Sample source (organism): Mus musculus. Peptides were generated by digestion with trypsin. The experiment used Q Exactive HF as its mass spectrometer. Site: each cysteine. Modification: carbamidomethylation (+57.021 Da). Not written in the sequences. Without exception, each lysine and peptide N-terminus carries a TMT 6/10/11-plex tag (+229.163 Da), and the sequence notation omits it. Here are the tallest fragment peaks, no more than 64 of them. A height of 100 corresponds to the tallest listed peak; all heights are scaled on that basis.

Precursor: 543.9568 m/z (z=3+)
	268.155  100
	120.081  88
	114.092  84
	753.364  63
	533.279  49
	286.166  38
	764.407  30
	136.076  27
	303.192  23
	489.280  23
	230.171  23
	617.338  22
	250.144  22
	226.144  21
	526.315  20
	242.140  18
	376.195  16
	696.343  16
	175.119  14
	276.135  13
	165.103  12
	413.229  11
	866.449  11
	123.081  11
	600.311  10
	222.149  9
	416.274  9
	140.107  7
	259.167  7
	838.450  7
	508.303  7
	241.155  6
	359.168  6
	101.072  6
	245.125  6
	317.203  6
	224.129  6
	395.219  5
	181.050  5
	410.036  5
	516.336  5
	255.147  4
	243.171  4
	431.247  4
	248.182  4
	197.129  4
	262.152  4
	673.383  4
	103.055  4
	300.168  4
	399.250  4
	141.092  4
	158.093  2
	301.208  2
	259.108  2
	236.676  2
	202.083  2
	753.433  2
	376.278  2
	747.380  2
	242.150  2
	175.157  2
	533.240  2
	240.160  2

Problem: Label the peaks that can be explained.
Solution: 175.119 -> y1 +R; 262.152 -> y2 +S; 376.195 -> y3 +N; 489.280 -> y4 +I; 617.338 -> y5 +Q; 764.407 -> y6 +F; 317.203 -> b1 +S; 533.279 -> b3 +TD; 696.343 -> b4 +Y; 753.364 -> b5 +G; 866.449 -> b6 +I; 158.093 -> y1-NH3; 245.125 -> y2-NH3; 359.168 -> y3-NH3; 600.311 -> y5-NH3; 300.168 -> y5-H2O++; 747.380 -> y6-NH3; 838.450 -> a6; 202.083 -> int NS; 242.150 -> int QI; 276.135 -> int FQ; 101.072 -> Imm-Q; 120.081 -> Imm-F; 136.076 -> Imm-Y; 230.171 -> tag ion

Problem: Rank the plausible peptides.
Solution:
1. STDYGIFQINSR (prob. 0.99)

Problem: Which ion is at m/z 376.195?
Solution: What appears at m/z 376.195 is y3, namely the last 3 residues (NSR), charge 1+.

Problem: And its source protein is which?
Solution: Lysozyme C-1 (Lyz1, P17897), residues 69 to 80; it is shared, with other genes numbering 1.

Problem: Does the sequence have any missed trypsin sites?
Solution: The peptide contains none.

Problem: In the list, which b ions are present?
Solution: b1, b3, b4, b5 and b6.